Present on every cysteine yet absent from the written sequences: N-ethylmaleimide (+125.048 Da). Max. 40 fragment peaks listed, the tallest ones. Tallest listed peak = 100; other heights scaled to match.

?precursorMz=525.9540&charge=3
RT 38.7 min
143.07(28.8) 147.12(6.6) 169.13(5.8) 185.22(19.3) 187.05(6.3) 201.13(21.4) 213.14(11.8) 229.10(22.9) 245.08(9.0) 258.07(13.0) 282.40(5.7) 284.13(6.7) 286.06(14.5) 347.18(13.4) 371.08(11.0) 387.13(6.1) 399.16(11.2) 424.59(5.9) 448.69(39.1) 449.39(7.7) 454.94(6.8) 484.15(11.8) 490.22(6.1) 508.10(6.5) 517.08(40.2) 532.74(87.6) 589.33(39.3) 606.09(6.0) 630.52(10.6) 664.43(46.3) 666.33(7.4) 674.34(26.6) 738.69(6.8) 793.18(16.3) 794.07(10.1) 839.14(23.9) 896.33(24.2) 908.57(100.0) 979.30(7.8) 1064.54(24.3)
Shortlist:
#1 VEGILPAPESSHAIR 99%
Formula: C69H114N20O22; Theoretical neutral mass: 1574.8417 Da; Explained intensity: 46%; Cleavages seen: 7 of 14; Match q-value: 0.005; Observed mass: 1574.840 Da
Identified fragments: a2 at 201.13, b2 at 229.10, a3 at 258.07, b3 at 286.06, a4 at 371.08, b4 at 399.16, y8++ at 448.69, y9++ at 484.15, y10++ at 532.74, y11++ at 589.33, y13++ at 674.34, y14++ at 738.69, y8 at 896.33, y10 at 1064.54

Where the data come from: The peptides result from digestion with trypsin. Tandem mass spectra were obtained on Orbitrap Fusion Lumos by means of HCD fragmentation. Fragments were measured at unit resolution, so match them within 0.5 m/z.